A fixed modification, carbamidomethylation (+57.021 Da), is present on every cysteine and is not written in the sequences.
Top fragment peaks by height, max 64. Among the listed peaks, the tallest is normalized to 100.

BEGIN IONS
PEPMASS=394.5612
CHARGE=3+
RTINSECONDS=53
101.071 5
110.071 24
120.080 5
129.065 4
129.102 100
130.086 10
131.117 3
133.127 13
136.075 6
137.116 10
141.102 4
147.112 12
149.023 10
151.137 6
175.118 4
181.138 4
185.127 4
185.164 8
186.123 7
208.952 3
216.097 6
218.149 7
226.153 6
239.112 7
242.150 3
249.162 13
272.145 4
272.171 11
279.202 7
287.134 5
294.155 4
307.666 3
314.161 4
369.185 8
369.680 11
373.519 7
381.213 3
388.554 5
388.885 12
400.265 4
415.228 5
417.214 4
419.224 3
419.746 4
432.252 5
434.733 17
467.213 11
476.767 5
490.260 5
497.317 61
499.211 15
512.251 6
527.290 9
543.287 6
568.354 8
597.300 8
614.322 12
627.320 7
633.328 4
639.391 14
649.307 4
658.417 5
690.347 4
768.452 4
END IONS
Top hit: KTNAQAAPKPR
Reliability: 0.99
PTMs: none
Molecular formula: C50H88N18O15
Share of listed intensity explained: 33%
Backbone bonds with an ion: 10 of 10
Organism: Homo sapiens
Peak assignments:
Q immonium: 101.071
y1: 175.118
y4++: 249.162
b5++: 272.145
y2: 272.171
internal TNA: 287.134
b6++: 307.666
p-H2O+++: 388.554
p-NH3+++: 388.885
y3: 400.265
b4: 415.228
y8++: 419.746
y9++: 476.767
y4: 497.317
y10++: 527.290
b5: 543.287
y5: 568.354
b6-NH3: 597.300
b6: 614.322
y6: 639.391

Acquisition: The sample was taken from Homo sapiens. Conditions of this sample: extract: whole proteome; method: triplex SILAC (light/medium/heavy), basic reversed-phase fractionation, Q Exactive; silac mix: light lenalidomide 1 uM, medium lenalidomide 10 uM, heavy DMSO; fraction: 19. Proteolytic enzyme: trypsin. The method of fragmentation was HCD.